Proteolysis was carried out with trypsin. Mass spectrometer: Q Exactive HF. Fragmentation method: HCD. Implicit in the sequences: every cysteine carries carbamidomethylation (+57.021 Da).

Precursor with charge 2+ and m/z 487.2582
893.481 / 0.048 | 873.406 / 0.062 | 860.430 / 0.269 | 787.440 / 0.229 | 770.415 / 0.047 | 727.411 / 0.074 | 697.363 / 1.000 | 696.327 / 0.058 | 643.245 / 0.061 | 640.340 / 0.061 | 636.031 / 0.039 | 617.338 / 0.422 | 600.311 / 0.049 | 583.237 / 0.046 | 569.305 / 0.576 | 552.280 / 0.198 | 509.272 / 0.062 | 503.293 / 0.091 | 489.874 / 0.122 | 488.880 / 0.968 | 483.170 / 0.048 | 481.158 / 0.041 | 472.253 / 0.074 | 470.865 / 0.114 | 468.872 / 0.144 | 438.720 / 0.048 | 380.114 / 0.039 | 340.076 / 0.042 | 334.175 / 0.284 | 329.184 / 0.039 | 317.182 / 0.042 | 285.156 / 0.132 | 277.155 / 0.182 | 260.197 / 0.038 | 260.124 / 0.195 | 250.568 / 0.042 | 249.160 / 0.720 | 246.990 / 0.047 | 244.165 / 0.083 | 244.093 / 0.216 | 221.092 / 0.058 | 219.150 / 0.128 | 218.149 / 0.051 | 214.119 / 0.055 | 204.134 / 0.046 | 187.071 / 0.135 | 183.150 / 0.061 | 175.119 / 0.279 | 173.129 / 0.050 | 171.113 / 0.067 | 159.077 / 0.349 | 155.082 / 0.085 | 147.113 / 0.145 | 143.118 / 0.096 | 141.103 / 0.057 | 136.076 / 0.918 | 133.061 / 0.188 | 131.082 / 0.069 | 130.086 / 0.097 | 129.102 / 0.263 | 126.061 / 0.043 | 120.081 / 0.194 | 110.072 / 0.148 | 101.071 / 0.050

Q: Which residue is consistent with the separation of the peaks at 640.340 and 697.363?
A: gap=57.023; residue=glycine (G); residue mass=57.021

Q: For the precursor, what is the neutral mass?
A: With 1.00728 as the proton mass, (m/z − 1.00728) × 2 = 972.502 Da.

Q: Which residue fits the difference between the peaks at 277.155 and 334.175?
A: The peaks are 57.020 apart, matching glycine (G) with residue mass 57.021.

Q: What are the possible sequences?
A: IYGAPPAER 99%

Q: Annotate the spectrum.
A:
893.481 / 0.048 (unassigned) | 873.406 / 0.062 (unassigned) | 860.430 / 0.269 (y(8)+) | 787.440 / 0.229 (unassigned) | 770.415 / 0.047 (unassigned) | 727.411 / 0.074 (unassigned) | 697.363 / 1.000 (y(7)+) | 696.327 / 0.058 (unassigned) | 643.245 / 0.061 (unassigned) | 640.340 / 0.061 (y(6)+) | 636.031 / 0.039 (unassigned) | 617.338 / 0.422 (unassigned) | 600.311 / 0.049 (unassigned) | 583.237 / 0.046 (unassigned) | 569.305 / 0.576 (y(5)+) | 552.280 / 0.198 (y(5)-NH3+) | 509.272 / 0.062 (unassigned) | 503.293 / 0.091 (unassigned) | 489.874 / 0.122 (unassigned) | 488.880 / 0.968 (unassigned) | 483.170 / 0.048 (unassigned) | 481.158 / 0.041 (unassigned) | 472.253 / 0.074 (y(4)+) | 470.865 / 0.114 (unassigned) | 468.872 / 0.144 (unassigned) | 438.720 / 0.048 (unassigned) | 380.114 / 0.039 (unassigned) | 340.076 / 0.042 (unassigned) | 334.175 / 0.284 (b(3)+) | 329.184 / 0.039 (unassigned) | 317.182 / 0.042 (unassigned) | 285.156 / 0.132 (y(5)++) | 277.155 / 0.182 (b(2)+) | 260.197 / 0.038 (unassigned) | 260.124 / 0.195 (unassigned) | 250.568 / 0.042 (unassigned) | 249.160 / 0.720 (a(2)+) | 246.990 / 0.047 (unassigned) | 244.165 / 0.083 (unassigned) | 244.093 / 0.216 (unassigned) | 221.092 / 0.058 (int YG) | 219.150 / 0.128 (unassigned) | 218.149 / 0.051 (unassigned) | 214.119 / 0.055 (unassigned) | 204.134 / 0.046 (unassigned) | 187.071 / 0.135 (unassigned) | 183.150 / 0.061 (unassigned) | 175.119 / 0.279 (y(1)+) | 173.129 / 0.050 (unassigned) | 171.113 / 0.067 (unassigned) | 159.077 / 0.349 (unassigned) | 155.082 / 0.085 (unassigned) | 147.113 / 0.145 (unassigned) | 143.118 / 0.096 (unassigned) | 141.103 / 0.057 (unassigned) | 136.076 / 0.918 (immonium Y) | 133.061 / 0.188 (unassigned) | 131.082 / 0.069 (unassigned) | 130.086 / 0.097 (unassigned) | 129.102 / 0.263 (unassigned) | 126.061 / 0.043 (unassigned) | 120.081 / 0.194 (unassigned) | 110.072 / 0.148 (unassigned) | 101.071 / 0.050 (unassigned)

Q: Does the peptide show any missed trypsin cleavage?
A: No missed sites.

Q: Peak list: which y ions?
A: y1, y4, y5, y6, y7 and y8.

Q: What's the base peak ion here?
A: The ion at m/z 697.363 is y(7)+, corresponding to the last 7 residues (GAPPAER), charge 1+.